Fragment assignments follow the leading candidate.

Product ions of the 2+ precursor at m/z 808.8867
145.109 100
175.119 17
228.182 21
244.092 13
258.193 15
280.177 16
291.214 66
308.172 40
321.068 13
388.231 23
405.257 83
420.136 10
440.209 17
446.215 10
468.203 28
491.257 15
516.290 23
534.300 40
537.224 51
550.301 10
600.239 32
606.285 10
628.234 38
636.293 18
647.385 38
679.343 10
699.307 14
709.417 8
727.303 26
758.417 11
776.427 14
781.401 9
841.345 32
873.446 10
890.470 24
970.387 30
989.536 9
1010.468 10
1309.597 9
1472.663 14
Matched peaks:
y1	291.214
y2	405.257
y3	534.300
y4	647.385
y5	776.427
y6	890.470
y7	989.536
y9	1309.597
b1	308.172
b2	468.203
b3	628.234
b4	727.303
b5	841.345
b6	970.387
y2-NH3	388.231
y3-H2O	516.290
y5-H2O	758.417
y6-NH3	873.446
a1	280.177
a2	440.209
a3	600.239
a4	699.307
int NE	244.092
int C[Carbamidomethyl]C[Carbamidomethyl]	321.068
int C[Carbamidomethyl]C[Carbamidomethyl]V	420.136
tag ion	145.109
Candidates, best first:
1) [iTRAQ4plex]-YC[Carbamidomethyl]C[Carbamidomethyl]VNELENK[iTRAQ4plex]	high, 99%
Molecular formula: C62[13C]6H109N17[15N]2O22S2 | Theoretical neutral mass: 1615.7578 Da | Intensity explained: 78% | Backbone bonds with an ion: 9 of 9 | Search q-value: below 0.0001 | Taxon: Mus musculus | Precursor neutral mass: 1615.759 Da

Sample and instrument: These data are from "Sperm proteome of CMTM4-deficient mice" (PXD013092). Species: Mus musculus. Proteins were cut into peptides with trypsin. Note that the instrument was Q Exactive.